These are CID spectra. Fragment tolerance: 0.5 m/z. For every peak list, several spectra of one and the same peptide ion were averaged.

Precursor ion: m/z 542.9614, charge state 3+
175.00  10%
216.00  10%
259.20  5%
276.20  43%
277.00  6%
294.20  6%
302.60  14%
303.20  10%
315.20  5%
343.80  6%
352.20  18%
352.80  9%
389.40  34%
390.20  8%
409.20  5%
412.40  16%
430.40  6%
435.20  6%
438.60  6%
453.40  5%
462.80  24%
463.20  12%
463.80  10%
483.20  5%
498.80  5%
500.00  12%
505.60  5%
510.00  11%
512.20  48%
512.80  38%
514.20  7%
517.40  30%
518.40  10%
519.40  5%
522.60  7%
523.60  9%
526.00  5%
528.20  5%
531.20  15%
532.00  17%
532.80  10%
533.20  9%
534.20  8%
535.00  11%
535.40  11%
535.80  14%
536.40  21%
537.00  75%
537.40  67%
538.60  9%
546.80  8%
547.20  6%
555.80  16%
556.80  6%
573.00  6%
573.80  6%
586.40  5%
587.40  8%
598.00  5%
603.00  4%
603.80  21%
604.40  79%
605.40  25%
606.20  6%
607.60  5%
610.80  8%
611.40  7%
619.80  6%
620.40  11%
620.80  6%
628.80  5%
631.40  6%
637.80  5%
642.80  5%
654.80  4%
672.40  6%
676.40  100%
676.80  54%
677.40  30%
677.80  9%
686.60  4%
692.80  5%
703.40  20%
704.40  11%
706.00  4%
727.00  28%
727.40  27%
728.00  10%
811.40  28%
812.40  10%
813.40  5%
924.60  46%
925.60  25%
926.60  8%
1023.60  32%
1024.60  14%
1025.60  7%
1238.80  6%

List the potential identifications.
Q[-17.0265]LEEKEALVSQLTR, high

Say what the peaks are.
y(2) 276.20, y(3) 389.40, y(4) 517.40, y(5) 604.40, y(6) 703.40, y(6)^2 352.20, y(10)^2 573.00, b(4) 483.20, b(5) 611.40, b(7) 811.40, b(8) 924.60, b(8)^2 462.80, b(9) 1023.60, b(9)^2 512.20, b(10)^2 555.80, b(11) 1238.80, b(11)^2 619.80, b(12)^2 676.40, b(13)^2 727.00, y(5)-H2O 586.40, y(5)-NH3 587.40, y(9)-H2O^2 or y(13)-H2O^3 500.00, precursor-H2O^3 537.00, y(3) M+1 390.20, y(4) M+1 518.40, y(5) M+1 605.40, y(6) M+1 704.40, b(7) M+1 812.40, b(8) M+1 925.60, b(9) M+1 1024.60

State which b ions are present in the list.
b4, b5, b7, b8, b9, b10, b11, b12 and b13.

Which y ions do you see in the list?
y2, y3, y4, y5, y6 and y10.

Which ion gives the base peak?
The signal at m/z 676.40 corresponds to b(12)^2, namely the first 12 residues (QLEEKEALVSQL), charge 2+.

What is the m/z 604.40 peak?
The peak at m/z 604.40 belongs to y(5), i.e. the last 5 residues (SQLTR), charge 1+.